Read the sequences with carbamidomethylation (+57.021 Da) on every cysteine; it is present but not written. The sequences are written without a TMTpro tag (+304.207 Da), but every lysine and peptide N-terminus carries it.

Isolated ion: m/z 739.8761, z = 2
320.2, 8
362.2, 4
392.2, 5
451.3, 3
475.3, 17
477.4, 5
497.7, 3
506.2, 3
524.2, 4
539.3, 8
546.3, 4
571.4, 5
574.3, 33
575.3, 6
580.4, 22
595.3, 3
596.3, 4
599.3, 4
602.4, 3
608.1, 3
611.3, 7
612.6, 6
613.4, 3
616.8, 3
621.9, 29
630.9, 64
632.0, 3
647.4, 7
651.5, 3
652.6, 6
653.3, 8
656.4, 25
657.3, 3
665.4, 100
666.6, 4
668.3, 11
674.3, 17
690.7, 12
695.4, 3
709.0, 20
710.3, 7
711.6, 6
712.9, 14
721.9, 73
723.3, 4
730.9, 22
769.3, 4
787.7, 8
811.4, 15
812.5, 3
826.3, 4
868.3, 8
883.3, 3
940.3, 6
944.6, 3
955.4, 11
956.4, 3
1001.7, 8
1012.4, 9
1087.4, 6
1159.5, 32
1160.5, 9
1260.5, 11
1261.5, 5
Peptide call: SFGGGTGSGFTSL - firm
Elemental formula: C59[13C]7H100N14[15N]2O22
Monoisotopic mass: 1477.7374 Da
Precursor mass error: +0.2 ppm
Backbone bonds with an ion: 11 of 12
Cleavage: one end was not made by the enzyme
Residues whose order the peaks leave open: S12-L13
What each peak is: 320.2 y3, 392.2 b1, 506.2 y5-H2O, 524.2 y5, 539.3 b2, 596.3 b3, 611.3 y6, 653.3 b4, 668.3 y7, 710.3 b5, 730.9 prec-H2O^2+, 769.3 y8, 811.4 b6, 812.5 b6 iso1, 826.3 y9, 868.3 b7, 883.3 y10, 940.3 y11, 955.4 b8, 956.4 b8 iso1, 1012.4 b9, 1087.4 y12, 1159.5 b10, 1160.5 b10 iso1, 1260.5 b11, 1261.5 b11 iso1

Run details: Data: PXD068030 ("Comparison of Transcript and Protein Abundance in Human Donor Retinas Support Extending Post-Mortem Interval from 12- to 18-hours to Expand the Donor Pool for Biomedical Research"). In terms of species, the sample is from Homo sapiens. Sample details: material: retina (macular punch inferior to fovea); mixed in multiplex: post-mortem interval 12 h and 18 h, 7 donors; fraction: high pH fraction 25% acetonitrile. The peptides come from proteins digested with trypsin. Measured on Orbitrap Eclipse (CID). Fragments were measured at unit resolution, so match them within 0.5 m/z.